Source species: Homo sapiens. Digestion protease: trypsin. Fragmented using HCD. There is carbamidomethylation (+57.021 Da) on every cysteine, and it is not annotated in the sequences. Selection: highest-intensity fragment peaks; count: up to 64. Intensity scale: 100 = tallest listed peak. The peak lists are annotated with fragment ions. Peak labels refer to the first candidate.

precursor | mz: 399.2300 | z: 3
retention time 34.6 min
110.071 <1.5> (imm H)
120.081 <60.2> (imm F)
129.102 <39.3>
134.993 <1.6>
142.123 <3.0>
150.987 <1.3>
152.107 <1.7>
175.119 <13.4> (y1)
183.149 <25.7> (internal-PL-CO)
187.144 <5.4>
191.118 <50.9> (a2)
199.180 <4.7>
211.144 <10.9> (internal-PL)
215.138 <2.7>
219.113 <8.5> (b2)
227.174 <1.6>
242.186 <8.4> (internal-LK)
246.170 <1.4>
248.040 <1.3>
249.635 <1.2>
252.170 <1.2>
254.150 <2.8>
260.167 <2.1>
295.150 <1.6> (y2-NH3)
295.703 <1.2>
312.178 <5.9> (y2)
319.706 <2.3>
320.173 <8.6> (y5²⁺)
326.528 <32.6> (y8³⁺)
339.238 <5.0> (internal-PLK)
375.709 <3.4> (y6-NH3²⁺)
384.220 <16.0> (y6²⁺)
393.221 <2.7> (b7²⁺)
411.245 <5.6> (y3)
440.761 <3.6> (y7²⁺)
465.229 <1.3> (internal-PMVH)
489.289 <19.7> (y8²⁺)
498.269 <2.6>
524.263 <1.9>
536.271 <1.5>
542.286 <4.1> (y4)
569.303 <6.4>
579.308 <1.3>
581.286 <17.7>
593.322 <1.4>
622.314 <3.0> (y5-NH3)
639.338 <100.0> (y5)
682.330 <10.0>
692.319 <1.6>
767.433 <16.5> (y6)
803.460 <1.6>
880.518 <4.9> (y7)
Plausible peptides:
1. AFPLKPMVHR - 0.99
Chemical formula: C56H90N16O11S
Calculated monoisotopic mass: 1194.6696 Da
Mass error: -1.2 ppm
Explained intensity: 77%
From protein: Zinc finger C2HC domain-containing protein 1C (ZC2HC1C, Q53FD0)
Species: Homo sapiens
Residues the ladder does not order: A1-F2